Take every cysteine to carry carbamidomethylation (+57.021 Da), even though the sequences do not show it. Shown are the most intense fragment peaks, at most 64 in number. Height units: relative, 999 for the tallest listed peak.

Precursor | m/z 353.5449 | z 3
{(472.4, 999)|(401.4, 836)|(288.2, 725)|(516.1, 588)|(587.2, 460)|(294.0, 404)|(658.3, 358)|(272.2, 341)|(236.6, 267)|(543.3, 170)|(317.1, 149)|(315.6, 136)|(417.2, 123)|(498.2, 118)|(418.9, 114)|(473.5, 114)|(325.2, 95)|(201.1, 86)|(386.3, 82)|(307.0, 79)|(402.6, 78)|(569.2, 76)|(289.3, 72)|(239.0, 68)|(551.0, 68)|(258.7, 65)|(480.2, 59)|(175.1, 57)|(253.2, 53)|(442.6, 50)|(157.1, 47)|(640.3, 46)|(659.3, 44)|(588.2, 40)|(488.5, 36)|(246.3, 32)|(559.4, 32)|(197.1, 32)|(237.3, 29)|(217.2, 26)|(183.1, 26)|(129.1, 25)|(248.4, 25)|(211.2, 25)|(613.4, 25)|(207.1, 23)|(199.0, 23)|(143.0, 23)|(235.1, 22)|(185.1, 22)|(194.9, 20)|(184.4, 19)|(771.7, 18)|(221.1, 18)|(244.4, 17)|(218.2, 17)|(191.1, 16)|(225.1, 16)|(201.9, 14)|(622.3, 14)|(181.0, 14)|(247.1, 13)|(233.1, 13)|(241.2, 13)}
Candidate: LSSEVAAILR (almost certain)
Precursor error: -0.3 ppm | Bond coverage: 7 of 9 | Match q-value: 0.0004 | Source protein: Large ribosomal subunit protein uL13 (rplM, P70974) | Residues: 29-38 | Protein's organism: Bacillus subtilis | Residues the ladder does not order: L1-S2, S3-E4
Identified fragments: y1-H2O at 157.1; y1 at 175.1; b2-H2O at 183.1; b2 at 201.1; y4²⁺ at 236.6; b5²⁺ at 258.7; y5²⁺ at 272.2; y2 at 288.2; b6²⁺ at 294.0; y7²⁺ or b8²⁺ at 386.3; y3 at 401.4; b4 at 417.2; y4 at 472.4; b5-H2O at 498.2; y5 at 543.3; b6 at 587.2; b6 M+1 at 588.2; b7-H2O at 640.3; b7 at 658.3; b7 M+1 at 659.3

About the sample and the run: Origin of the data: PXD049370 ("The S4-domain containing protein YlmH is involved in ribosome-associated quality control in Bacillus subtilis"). Sample from Bacillus subtilis subsp. subtilis str. 168. The study looks for new ribosome rescue factors in Bacillus subtilis and identifies YlmH as a ribosome-associated quality control factor. Proteomics of anti-FLAG pull-downs (YlmH-FLAG, other tagged proteins and an untagged control) confirmed that YlmH co-purifies with 50S ribosomal subunit proteins. Sample details: strain: 168; material: cells; medium: LB; extract: anti-FLAG affinity pull-down, in-gel tryptic digest. Protease: trypsin. The spectra were recorded on Q Exactive Plus. Low-resolution MS/MS; allow 0.5 m/z on fragment masses.